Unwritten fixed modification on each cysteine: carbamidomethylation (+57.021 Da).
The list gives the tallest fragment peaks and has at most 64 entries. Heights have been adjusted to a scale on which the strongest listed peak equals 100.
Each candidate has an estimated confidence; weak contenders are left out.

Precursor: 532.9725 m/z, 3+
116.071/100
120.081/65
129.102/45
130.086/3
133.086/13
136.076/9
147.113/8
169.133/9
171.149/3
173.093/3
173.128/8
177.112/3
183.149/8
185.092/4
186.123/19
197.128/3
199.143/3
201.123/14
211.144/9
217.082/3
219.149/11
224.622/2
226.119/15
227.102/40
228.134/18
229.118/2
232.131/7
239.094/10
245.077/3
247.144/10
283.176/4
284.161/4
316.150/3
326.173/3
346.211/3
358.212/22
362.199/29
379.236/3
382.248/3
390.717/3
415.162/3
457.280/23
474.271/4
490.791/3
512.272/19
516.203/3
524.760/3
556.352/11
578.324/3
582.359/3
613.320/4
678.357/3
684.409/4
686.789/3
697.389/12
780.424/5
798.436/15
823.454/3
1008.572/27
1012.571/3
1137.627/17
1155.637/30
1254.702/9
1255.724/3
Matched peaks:
m/z 116.071: y(1)+
m/z 120.081: immonium F
m/z 227.102: y(2)-NH3+
m/z 1155.637: b(11)+
m/z 1008.572: b(10)+
m/z 457.280: internal-PLFV
m/z 358.212: internal-PLF
m/z 512.272: internal-PVSLD
m/z 186.123: b(2)+
m/z 228.134: internal-VQ
m/z 1137.627: b(11)-H2O+
m/z 798.436: b(8)+
m/z 226.119: y(2)-H2O+
m/z 201.123: internal-SL
m/z 133.086: b(3)-H2O++
m/z 697.389: b(7)+
m/z 556.352: internal-PLFVV
m/z 219.149: internal-FV-CO
m/z 247.144: internal-FV
m/z 1254.702: b(12)+
m/z 211.144: internal-PL
m/z 169.133: internal-PV-CO
m/z 173.128: internal-SL-CO
m/z 183.149: internal-PL-CO
m/z 780.424: b(8)-H2O+
m/z 613.320: internal-PVSLDT
m/z 284.161: internal-PVS
m/z 283.176: b(3)+
m/z 474.271: internal-FVVQ
m/z 684.409: internal-PLFVVQ
m/z 197.128: internal-PV
m/z 199.143: internal-VV
m/z 582.359: b(6)+
m/z 578.324: b(11)++
m/z 326.173: y(3)-NH3+
m/z 217.082: internal-DT
m/z 346.211: internal-FVV
m/z 382.248: b(4)+
m/z 390.717: b(8)-H2O++
m/z 316.150: internal-SLD
m/z 171.149: internal-VV-CO
m/z 229.118: internal-LD
Candidates, best first:
* GKPVSLDTPLFVVQP: confident, 99%
PTMs: none | Calculated mass: 1595.8923 Da | Mass error: +2.1 ppm | Bond coverage: 10 of 14 | Specificity: one end was not made by the enzyme | Residues whose order the peaks leave open: G1-K2, S5-L6, P9-L10, V13-Q14

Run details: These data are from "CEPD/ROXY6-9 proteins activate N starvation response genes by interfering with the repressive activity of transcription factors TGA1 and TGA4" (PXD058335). The sample is from Arabidopsis thaliana. Sample conditions: strain: Col-0; material: root; treatment: biotin 150 µM, 1 h; extract: streptavidin pull-down of biotinylated proteins. For digestion, trypsin was used. MS instrument: Q Exactive HF. Fragment m/z values are singly charged equivalents where a charge could be assigned, and as recorded otherwise.